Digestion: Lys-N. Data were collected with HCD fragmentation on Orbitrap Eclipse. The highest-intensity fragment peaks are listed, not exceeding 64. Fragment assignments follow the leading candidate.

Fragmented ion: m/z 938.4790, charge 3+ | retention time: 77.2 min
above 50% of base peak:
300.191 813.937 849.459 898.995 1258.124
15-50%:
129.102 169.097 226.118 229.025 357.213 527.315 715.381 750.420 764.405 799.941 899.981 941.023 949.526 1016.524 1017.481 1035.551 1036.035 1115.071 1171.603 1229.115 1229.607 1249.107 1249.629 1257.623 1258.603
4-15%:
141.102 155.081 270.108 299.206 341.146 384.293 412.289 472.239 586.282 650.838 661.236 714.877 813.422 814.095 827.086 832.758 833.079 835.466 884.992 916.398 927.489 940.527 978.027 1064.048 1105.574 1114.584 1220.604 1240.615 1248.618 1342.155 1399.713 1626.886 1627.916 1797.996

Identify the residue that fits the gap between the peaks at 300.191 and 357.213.
Here the gap is 57.022, a match for glycine (G) with its residue mass of 57.021.

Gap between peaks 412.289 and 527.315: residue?
gap=115.026; residue=aspartate (D); residue mass=115.027

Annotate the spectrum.
300.19 → y3+
357.21 → y4+
472.24 → y5+
586.28 → y6+
916.40 → y10+
1258.12 → y25++
299.21 → b3+
412.29 → b4+
527.32 → b5+
1016.52 → b10+
650.84 → b12++
714.88 → b13++
764.41 → b14++
1626.89 → b15+
813.94 → b15++
849.46 → b16++
899.00 → b17++
949.53 → b18++
978.03 → b19++
1035.55 → b20++
1064.05 → b21++
1114.58 → b22++
1171.60 → b23++
1229.12 → b24++
1257.62 → b25++
169.10 → b2-NH3+
141.10 → b3-H2O++
940.53 → b18-H2O++
941.02 → b18-NH3++
1105.57 → b22-H2O++
1220.60 → b24-NH3++
1248.62 → b25-H2O++
1249.11 → b25-NH3++
384.29 → a4+
155.08 → internal GP
226.12 → internal GPA
270.11 → internal DGP
341.15 → internal DGPA
715.38 → b13++ 13C
1229.61 → b24++ 13C

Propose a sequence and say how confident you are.
KGIIDSTVSDQRQVVAVTGDGTNDGPAL
Confidence: firm, 99%
Other candidates: -

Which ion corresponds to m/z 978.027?
m/z 978.027 is b19++: the first 19 residues (KGIIDSTVSDQRQVVAVTG), charge 2+.